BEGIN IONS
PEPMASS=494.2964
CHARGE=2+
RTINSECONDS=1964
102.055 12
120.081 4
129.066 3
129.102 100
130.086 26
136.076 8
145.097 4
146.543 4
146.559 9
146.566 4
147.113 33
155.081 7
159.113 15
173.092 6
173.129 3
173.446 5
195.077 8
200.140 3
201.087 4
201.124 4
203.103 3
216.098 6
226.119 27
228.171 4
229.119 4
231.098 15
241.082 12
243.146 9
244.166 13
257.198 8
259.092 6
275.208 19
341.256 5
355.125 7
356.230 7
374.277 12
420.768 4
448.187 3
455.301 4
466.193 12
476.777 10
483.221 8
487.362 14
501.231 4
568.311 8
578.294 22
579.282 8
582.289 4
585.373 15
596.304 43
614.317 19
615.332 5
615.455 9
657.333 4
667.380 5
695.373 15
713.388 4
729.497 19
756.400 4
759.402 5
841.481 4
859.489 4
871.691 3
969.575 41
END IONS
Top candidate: EENKLVKK (prob. 0.99)
Chemical formula: C43H78N12O14
Explained intensity: 57%
Backbone bonds with an ion: 6 of 7
Peaks accounted for: y1-H2O (129.102), b5-H2O (596.304), y1 (147.113), y1-NH3 (130.086), b5 (614.317), y2 (275.208), y6 (729.497), b6-H2O (695.373), a2 (231.098), y4 (487.362), b2-H2O (241.082), a1 (102.055), y3 (374.277), y5 (615.455), b4-H2O (483.221), y2-H2O (257.198), int(NKL) (356.230), b3-H2O (355.125), b2 (259.092), int(KLV) (341.256), b6 (713.388), int(NKLV) (455.301), b4 (501.231), b7 (841.481), y7-H2O++ (420.768)

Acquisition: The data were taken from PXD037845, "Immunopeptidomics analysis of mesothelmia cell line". Material from Homo sapiens was analysed. Digestion enzyme: none used. Tandem mass spectra were obtained on Orbitrap Fusion.